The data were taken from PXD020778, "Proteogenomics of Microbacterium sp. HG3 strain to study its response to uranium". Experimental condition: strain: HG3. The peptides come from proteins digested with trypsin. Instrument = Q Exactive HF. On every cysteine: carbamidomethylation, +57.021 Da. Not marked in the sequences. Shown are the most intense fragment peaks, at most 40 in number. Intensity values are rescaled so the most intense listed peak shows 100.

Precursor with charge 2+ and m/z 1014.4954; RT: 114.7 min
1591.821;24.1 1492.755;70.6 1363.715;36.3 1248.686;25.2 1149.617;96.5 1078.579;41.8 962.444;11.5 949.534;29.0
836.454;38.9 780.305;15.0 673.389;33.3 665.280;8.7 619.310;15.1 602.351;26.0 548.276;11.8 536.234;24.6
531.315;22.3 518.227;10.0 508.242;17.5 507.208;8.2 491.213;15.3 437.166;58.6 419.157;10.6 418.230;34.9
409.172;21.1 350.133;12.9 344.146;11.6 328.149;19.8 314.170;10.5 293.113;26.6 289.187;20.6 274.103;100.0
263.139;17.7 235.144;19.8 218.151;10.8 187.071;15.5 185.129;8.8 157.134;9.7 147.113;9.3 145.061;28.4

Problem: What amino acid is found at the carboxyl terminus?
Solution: Lysine (K).

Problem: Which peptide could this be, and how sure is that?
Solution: SGEYVEDVAELYAAIEAAK - 0.99

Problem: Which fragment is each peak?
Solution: b2 = 145.061 | y1 = 147.113 | internal-AI-CO = 157.134 | internal-AI = 185.129 | internal-GE = 187.071 | y2 = 218.151 | internal-YV-CO = 235.144 | internal-YV = 263.139 | b3 = 274.103 | y3 = 289.187 | internal-EY = 293.113 | internal-AEL = 314.170 | internal-VED = 344.146 | internal-GEY = 350.133 | a4 = 409.172 | y4 = 418.230 | b4-H2O = 419.157 | b4 = 437.166 | internal-YVED = 507.208 | a5 = 508.242 | b5-H2O = 518.227 | y5 = 531.315 | b5 = 536.234 | y6 = 602.351 | b6 = 665.280 | y7 = 673.389 | b7 = 780.305 | y8 = 836.454 | y9 = 949.534 | y10 = 1078.579 | y11 = 1149.617 | y12 = 1248.686 | y13 = 1363.715 | y14 = 1492.755 | y15 = 1591.821

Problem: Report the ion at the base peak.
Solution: The signal at m/z 274.103 is annotated b3: the first 3 residues (SGE), charge 1+.